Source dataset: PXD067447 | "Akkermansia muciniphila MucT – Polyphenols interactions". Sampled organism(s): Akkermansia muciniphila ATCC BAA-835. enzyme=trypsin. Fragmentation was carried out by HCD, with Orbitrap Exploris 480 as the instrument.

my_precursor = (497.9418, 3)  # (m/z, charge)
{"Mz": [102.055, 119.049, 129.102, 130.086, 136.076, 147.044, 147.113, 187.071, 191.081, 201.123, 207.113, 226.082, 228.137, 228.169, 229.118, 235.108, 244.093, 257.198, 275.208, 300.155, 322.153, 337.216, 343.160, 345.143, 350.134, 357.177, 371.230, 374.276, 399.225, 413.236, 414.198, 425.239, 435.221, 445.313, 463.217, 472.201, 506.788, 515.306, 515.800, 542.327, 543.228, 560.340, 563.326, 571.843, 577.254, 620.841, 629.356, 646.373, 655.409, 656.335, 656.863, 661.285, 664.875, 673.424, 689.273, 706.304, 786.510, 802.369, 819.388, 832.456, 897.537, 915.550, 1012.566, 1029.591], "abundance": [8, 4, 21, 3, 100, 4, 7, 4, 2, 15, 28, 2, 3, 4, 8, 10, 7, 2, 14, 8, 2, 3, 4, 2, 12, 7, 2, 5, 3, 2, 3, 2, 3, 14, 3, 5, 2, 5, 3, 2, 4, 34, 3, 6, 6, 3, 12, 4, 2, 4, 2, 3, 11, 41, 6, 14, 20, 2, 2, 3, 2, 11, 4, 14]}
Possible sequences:
1. YADLNELLDAVKK, probability 99%
Mods: none | Elemental formula: C67H110N16O22 | Calculated mass: 1490.7981 Da | Organism: Akkermansia muciniphila | Order not shown by the fragments: none
Peak identities:
- 102.055: immonium E
- 129.102: y_1-18
- 130.086: y_1-17
- 136.076: immonium Y
- 147.113: y_1
- 187.071: AD internal
- 201.123: DL-28 internal
- 207.113: a_2
- 226.082: NE-18 internal
- 228.169: VK internal
- 229.118: DL internal
- 235.108: b_2
- 244.093: NE internal
- 257.198: y_2-18
- 275.208: y_2
- 300.155: ADL internal
- 337.216: y_6^2+
- 343.160: DLN internal
- 350.134: b_3
- 357.177: LNE internal
- 374.276: y_3
- 399.225: LDAV internal
- 413.236: LLDA internal
- 414.198: ADLN internal
- 435.221: a_4
- 445.313: y_4
- 463.217: b_4
- 472.201: DLNE internal
- 506.788: y_9-17^2+
- 515.306: y_9^2+
- 542.327: y_5-18
- 560.340: y_5
- 563.326: y_10-17^2+
- 571.843: y_10^2+
- 620.841: y_11-17^2+
- 629.356: y_11^2+
- 655.409: y_6-18
- 664.875: y_12^2+
- 673.424: y_6
- 689.273: b_6-17
- 706.304: b_6
- 786.510: y_7
- 802.369: b_7-17
- 819.388: b_7
- 897.537: y_8-18
- 915.550: y_8
- 1012.566: y_9-17
- 1029.591: y_9